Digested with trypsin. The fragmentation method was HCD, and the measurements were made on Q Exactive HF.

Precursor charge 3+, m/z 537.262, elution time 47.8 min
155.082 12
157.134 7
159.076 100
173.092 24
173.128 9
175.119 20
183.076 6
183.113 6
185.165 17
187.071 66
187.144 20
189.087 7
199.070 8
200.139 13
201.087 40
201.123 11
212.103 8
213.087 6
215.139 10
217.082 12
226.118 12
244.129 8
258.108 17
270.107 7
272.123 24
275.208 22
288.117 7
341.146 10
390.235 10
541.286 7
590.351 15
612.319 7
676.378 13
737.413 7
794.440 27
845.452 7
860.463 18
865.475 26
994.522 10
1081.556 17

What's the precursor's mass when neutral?
1608.764 Da; that is (m/z − 1.00728) times 3.

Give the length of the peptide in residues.
Peptide length = 16 residues.

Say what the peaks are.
{"a2": 159.08, "b2": 187.07, "AE internal": 201.09, "y7": 794.44, "y8": 865.48, "AE-CO internal": 173.09, "AAE internal": 272.12, "y2": 275.21, "b3": 258.11, "y10": 1081.56, "y5": 590.35, "SE internal": 217.08, "SL internal": 201.12, "y9": 994.52, "y3": 390.24, "SL-CO internal": 173.13, "SE-H2O internal": 199.07, "DK internal": 244.13, "SE-CO internal": 189.09, "ASE-H2O internal": 270.11, "y10²⁺": 541.29, "y6": 737.41, "y12²⁺": 612.32, "ASE internal": 288.12, "AE-H2O internal": 183.08, "SL-H2O internal": 183.11}

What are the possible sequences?
DAAEAASEAGFSLDKK (confidence 99%)

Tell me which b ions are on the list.
b2 and b3.

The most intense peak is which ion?
At m/z 159.076: a2, corresponding to the first 2 residues (DA), charge 1+, minus CO.

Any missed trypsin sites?
The number of missed sites is 1: after K15.

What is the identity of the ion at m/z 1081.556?
That peak, m/z 1081.556, is y10: the last 10 residues (SEAGFSLDKK), charge 1+.